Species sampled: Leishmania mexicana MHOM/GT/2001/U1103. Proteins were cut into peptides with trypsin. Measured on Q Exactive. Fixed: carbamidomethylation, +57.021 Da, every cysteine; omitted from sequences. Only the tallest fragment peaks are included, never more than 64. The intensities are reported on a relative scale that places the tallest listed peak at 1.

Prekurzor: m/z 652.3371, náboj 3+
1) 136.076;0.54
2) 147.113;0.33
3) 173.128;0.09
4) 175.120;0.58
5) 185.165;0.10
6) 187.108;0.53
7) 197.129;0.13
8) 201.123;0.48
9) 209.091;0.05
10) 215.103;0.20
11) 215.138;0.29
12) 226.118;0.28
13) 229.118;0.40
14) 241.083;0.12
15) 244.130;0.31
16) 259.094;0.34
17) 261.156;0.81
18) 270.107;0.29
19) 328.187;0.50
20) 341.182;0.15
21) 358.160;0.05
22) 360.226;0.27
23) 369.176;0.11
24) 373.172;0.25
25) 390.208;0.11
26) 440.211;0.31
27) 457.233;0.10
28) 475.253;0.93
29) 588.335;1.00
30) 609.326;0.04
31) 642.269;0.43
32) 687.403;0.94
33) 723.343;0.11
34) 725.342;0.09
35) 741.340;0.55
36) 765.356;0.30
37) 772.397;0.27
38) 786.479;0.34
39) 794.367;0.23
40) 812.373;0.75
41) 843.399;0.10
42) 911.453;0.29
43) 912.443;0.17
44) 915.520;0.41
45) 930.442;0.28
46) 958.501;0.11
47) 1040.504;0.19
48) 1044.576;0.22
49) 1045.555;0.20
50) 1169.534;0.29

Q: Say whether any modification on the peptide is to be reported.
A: None to report.

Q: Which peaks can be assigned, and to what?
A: {"y1": 147.11, "y2": 261.16, "y3": 360.23, "y4": 475.25, "y5": 588.34, "y6": 687.40, "y7": 786.48, "y8": 915.52, "y9": 1044.58, "b2": 244.13, "b3": 373.17, "b6": 642.27, "b7": 741.34, "b8": 812.37, "b9": 911.45, "b10": 1040.50, "b11": 1169.53, "y4-H2O": 457.23, "b2-H2O": 226.12, "b7-H2O": 723.34, "b8-H2O": 794.37, "int DV-CO": 187.11, "int VE-CO": 201.12, "int DV": 215.10, "int VE": 229.12, "int EE-H2O": 241.08, "int EE": 259.09, "int PGD": 270.11, "int EVV": 328.19, "int VEE": 358.16, "int PGDV": 369.18}

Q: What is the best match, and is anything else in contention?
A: DKEPGDVAVEEVVIDVNK - 99%

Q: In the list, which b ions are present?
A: b2, b3, b6, b7, b8, b9, b10 and b11.

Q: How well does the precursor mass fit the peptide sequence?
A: m/z calculated: 652.3371. Resulting error: 0.0 ppm.

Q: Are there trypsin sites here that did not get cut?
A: Yes: after K2 (1 in all).

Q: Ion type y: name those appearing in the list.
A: y1, y2, y3, y4, y5, y6, y7, y8 and y9.